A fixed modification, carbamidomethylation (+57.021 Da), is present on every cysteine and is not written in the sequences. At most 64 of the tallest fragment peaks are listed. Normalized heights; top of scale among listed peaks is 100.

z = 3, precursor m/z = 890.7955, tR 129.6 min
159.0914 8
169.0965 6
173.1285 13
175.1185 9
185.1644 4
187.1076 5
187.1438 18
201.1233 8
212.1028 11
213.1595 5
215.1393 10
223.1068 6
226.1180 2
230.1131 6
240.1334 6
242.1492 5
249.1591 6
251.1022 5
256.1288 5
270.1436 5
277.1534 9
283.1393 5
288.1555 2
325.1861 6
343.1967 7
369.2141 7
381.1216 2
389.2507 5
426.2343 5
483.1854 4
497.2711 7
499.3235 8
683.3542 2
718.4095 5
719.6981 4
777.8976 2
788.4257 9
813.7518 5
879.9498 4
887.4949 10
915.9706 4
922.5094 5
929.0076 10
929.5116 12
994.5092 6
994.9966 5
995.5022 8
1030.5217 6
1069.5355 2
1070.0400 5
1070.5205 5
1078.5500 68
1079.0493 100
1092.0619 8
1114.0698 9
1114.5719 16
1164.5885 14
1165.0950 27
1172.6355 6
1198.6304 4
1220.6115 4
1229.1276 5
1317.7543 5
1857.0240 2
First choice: TLQTAPAGTAWGEAIREQIGELAMR [high, 90%]
Elemental formula: C115H188N34O37S; Calculated monoisotopic mass: 2669.3595 Da; Error: +1.9 ppm; Intensity explained: 60%; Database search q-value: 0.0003; Source protein: Cytochrome c-type biogenesis protein CycH (cycH, Q5LQY3); Residues: 278-302; Neutral mass: 2669.365 Da
What each peak is: 159.0914 imm(W), 175.1185 y1, 187.1438 a2, 212.1028 internal-AGT-H2O, 215.1393 b2, 226.1180 internal-PAG, 230.1131 internal-AGT, 240.1334 internal-APA, 270.1436 internal-TAP, 325.1861 b3-H2O, 343.1967 b3, 426.2343 b4-H2O, 497.2711 b5-H2O, 777.8976 y14-H2O++, 879.9498 y15++, 994.5092 y18++, 1069.5355 y20-H2O++, 1070.0400 y20-NH3++, 1078.5500 y20++, 1079.0493 y20++ 13C, 1114.0698 y21++, 1114.5719 y21++ 13C, 1164.5885 y22++, 1165.0950 y22++ 13C

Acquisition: Species in the dataset: Alteromonas macleodii and Ruegeria pomeroyi DSS-3. The sample: strain: DSS-3; material: cells; medium: acetate. Digest: trypsin. Run on Orbitrap Fusion.